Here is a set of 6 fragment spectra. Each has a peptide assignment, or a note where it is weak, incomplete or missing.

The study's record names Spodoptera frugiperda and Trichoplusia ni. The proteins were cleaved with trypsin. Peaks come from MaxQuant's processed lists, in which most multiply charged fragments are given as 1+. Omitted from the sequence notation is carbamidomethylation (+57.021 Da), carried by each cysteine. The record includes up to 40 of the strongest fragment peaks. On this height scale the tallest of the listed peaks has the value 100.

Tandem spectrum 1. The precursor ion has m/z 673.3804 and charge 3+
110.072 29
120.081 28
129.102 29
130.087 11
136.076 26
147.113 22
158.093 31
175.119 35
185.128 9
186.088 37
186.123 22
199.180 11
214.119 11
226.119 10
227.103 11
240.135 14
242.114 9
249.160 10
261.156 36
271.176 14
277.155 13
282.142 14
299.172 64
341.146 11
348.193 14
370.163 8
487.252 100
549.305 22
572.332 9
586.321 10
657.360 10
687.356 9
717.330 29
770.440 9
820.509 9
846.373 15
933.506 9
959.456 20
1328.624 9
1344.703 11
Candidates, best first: not identified

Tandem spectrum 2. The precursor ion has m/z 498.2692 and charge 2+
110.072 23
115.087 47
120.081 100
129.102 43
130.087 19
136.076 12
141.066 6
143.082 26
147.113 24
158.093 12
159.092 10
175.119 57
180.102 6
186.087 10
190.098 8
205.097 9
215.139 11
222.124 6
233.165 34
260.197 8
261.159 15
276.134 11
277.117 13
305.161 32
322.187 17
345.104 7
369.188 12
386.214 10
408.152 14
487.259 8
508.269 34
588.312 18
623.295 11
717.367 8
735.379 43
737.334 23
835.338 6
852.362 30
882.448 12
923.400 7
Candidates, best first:
  IFFTTPNR (98%)
Marked peaks:
120.081,imm(F)
175.119,y1
735.379,y6
233.165,a2
588.312,y5
261.159,b2
882.448,y7
158.093,y1-17
369.188,y3-17
386.214,y3
487.259,y4
717.367,y6-18

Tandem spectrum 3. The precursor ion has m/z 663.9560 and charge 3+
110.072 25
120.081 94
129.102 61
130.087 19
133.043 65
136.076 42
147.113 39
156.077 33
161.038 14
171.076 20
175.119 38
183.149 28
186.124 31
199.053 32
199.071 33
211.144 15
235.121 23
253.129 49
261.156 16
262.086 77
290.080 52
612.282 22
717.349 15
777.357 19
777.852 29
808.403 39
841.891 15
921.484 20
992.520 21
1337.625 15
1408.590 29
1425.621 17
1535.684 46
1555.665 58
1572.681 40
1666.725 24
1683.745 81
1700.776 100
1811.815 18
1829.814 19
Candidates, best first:
  CENIKNHKCQCPGCGK (60%)
Marked peaks:
1700.776,y14
1683.745,y14-17
262.086,a2
133.043,a1
129.102,y1-18
290.080,b2
147.113,y1
186.124,y2-18
110.072,imm(H)
130.087,y1-17
1829.814,y15
1811.815,y15-18

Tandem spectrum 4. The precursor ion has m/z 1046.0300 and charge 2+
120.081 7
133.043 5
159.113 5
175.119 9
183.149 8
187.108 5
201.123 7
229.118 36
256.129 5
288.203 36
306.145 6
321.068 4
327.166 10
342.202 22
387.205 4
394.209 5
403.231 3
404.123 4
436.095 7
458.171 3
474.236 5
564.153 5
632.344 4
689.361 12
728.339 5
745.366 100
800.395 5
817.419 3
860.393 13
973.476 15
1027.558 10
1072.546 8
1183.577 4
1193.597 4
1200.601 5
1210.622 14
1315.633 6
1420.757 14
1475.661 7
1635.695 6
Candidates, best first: none found

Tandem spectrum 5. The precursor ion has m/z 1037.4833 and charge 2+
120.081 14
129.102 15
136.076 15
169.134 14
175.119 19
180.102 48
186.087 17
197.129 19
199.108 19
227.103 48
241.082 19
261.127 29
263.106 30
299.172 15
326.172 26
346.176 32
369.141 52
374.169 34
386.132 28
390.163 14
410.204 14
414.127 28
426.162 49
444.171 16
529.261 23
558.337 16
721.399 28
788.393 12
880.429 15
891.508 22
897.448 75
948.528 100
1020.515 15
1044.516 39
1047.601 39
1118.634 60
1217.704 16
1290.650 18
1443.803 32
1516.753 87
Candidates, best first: none found

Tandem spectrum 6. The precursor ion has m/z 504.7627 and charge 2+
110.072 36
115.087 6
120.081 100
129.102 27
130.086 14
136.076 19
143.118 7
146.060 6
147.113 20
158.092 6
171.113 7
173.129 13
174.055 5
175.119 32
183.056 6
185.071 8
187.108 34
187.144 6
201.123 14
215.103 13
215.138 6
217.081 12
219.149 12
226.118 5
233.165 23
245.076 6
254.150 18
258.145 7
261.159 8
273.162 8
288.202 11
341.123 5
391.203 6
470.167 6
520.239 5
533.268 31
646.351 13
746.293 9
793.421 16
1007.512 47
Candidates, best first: unassigned